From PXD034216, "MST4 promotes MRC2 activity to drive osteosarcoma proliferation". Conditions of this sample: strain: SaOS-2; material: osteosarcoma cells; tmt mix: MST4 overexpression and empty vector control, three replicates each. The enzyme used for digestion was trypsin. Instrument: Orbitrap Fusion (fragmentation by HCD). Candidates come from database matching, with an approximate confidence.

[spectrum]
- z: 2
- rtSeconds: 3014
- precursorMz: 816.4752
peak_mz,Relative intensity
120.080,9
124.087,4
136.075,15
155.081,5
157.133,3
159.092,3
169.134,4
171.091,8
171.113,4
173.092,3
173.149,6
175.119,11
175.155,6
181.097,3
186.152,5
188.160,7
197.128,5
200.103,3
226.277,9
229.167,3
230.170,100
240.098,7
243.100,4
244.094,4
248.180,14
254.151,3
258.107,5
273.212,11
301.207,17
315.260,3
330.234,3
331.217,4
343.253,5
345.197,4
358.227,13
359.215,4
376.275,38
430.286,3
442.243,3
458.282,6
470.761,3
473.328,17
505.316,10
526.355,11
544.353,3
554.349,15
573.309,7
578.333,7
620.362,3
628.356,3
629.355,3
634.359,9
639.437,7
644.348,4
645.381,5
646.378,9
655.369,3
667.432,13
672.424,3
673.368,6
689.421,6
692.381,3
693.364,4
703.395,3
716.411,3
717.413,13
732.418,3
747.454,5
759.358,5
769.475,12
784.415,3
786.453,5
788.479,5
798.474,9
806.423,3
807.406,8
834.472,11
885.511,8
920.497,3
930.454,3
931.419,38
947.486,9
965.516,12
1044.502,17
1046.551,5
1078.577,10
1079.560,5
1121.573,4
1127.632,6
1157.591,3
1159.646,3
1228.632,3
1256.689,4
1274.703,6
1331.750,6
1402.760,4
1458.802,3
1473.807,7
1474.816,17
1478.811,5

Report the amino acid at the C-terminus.
The residue is lysine (K).

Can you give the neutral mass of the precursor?
Neutral mass: 1630.936 Da; formula: (m/z − 1.00728) × 2.

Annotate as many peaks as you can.
whole tag	230.170
internal GPV	254.151
a1	273.212
b1	301.207
a2	330.234
b2	358.227
y1	376.275
y2	505.316
a4	526.355
b4	554.349
y9-17^2	629.355
y3	634.359
a5	639.437
b5	667.432
y4	747.454
b6	798.474
y5	834.472
b7	885.511
y6	965.516
b9	1127.632
y8-18	1159.646
b10	1256.689
y10	1331.750

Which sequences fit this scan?
(+229.16)-AGPVIMSIEEK(+229.16)
Chance of being right: 99%

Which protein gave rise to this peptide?
Polyadenylate-binding protein 2 (PABPN1, Q86U42), residues 156 to 166 (shared; other genes: 1).

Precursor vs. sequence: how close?
-0.7 ppm, based on a calculated m/z of 816.4758.